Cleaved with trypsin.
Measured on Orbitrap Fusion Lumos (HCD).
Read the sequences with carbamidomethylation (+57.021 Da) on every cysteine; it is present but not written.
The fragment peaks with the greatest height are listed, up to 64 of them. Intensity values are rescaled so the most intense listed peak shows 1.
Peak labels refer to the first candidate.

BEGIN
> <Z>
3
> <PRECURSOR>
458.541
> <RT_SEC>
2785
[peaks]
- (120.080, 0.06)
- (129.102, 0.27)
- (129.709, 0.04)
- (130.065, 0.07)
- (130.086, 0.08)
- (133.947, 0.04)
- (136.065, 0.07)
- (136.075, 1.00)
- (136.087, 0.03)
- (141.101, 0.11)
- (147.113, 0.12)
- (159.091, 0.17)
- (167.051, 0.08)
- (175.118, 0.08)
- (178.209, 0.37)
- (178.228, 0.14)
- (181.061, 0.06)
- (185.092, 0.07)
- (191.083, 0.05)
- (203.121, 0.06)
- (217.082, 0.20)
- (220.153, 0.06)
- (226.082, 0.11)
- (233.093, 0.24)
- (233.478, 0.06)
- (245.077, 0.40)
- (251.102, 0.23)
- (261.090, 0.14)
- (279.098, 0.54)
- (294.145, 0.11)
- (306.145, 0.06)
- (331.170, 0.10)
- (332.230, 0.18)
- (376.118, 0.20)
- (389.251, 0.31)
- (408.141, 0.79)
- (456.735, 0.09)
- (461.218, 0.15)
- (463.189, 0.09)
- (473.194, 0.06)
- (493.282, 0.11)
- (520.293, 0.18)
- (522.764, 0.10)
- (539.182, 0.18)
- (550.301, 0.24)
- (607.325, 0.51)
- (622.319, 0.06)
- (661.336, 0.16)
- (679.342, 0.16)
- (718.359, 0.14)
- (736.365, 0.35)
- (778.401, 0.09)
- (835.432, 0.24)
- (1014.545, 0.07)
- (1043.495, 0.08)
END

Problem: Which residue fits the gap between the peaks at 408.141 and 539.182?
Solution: Observed difference: 131.041. Matching residue: methionine (M). Residue mass: 131.040.

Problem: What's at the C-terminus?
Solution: Lysine, K.

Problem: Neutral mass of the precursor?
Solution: Taking the proton mass 1.00728 off the m/z and then multiplying by 3 gives 1372.601 Da.

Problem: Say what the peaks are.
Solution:
mz,ion
147.113,y1
389.251,y2
520.293,y3
607.325,y4
736.365,y5
835.432,y6
279.098,b2
408.141,b3
539.182,b4
129.102,y1-H2O
130.086,y1-NH3
718.359,y5-H2O
261.090,b2-H2O
251.102,a2
217.082,internal-ES
245.077,internal-DE
376.118,internal-DEM
461.218,internal-SMK(gg)
136.075,imm(Y)

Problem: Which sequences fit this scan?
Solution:
* YDEMVESMK(gg)K (confidence 99%)

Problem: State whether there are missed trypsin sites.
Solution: None.

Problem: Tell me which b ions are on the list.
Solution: b2, b3 and b4.

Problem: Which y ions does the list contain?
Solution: y1, y2, y3, y4, y5 and y6.